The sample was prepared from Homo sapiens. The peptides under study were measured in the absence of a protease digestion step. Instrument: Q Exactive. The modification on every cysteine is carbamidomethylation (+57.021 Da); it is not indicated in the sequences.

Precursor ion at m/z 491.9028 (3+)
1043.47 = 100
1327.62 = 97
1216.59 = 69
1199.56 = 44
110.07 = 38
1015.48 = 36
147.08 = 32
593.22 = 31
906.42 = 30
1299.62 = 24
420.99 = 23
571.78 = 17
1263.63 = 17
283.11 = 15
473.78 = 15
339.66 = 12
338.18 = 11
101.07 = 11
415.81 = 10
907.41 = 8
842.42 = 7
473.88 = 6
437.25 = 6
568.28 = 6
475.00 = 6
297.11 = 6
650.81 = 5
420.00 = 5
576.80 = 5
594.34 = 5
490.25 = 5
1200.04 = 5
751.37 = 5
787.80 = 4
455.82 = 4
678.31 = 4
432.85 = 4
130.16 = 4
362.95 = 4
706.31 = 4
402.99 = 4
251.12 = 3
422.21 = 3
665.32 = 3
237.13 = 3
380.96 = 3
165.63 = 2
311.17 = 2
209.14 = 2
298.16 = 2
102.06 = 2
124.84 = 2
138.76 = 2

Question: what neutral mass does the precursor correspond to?
It is 1472.687 Da, since (m/z − 1.00728) × 3 gives that value.

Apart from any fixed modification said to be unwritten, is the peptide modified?
Yes. On the peptide: oxidation on M1.

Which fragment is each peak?
  101.07 imm. Q
  102.06 imm. E
  110.07 imm. H
  147.08 y2
  237.13 int HV
  297.11 b4++
  338.18 int SIH
  422.21 int HVGQ
  437.25 int SIHV
  568.28 y6
  571.78 b9++
  593.22 b4
  706.31 b5
  751.37 y8-NH3
  842.42 b7-CH4SO
  906.42 b7
  1015.48 a8
  1043.47 b8
  1199.56 b10
  1263.63 b11-CH4SO
  1327.62 b11

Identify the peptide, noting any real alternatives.
M[+15.9949]RECISIHVGQAG
Estimated confidence: 0.99